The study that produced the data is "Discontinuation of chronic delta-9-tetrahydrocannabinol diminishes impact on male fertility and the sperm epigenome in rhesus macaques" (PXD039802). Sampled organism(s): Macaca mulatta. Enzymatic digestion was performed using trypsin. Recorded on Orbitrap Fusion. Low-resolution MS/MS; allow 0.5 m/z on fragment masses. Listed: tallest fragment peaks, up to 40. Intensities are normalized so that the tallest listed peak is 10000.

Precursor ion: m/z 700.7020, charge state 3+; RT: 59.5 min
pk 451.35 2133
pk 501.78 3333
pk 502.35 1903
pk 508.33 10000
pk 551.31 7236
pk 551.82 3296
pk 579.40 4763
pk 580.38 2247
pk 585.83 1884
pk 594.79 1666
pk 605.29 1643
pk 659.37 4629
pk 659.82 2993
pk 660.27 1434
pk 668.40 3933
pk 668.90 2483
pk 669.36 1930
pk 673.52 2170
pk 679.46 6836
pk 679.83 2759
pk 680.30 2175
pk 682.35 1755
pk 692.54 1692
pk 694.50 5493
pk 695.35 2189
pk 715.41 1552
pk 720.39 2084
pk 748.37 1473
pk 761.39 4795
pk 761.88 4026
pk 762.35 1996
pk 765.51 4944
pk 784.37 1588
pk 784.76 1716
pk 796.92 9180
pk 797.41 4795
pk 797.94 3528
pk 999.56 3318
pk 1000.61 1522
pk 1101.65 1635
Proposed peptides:
1) [+304.2071]-HYGPGWVSM[+15.9949]AN[+0.9840]AGK[+304.2071] (0.99)
Theoretical neutral mass: 2099.0755 Da | Error: +4.1 ppm | Explained intensity: 60% | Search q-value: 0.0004 | Stretches of unproven order: H1-Y2, G3-W6
Marked peaks:
y1	451.35
b6^2+	501.78
y2	508.33
b7^2+	551.31
y3	579.40
y3 isotope	580.38
b8-H2O^2+	585.83
b8^2+	594.79
b2	605.29
b9-H2O^2+	659.37
b9^2+	668.40
y4	694.50
y4 isotope	695.35
y12^2+	748.37
b11^2+	761.39
y5	765.51
b12^2+	796.92
y7	999.56
y7 isotope	1000.61
b7	1101.65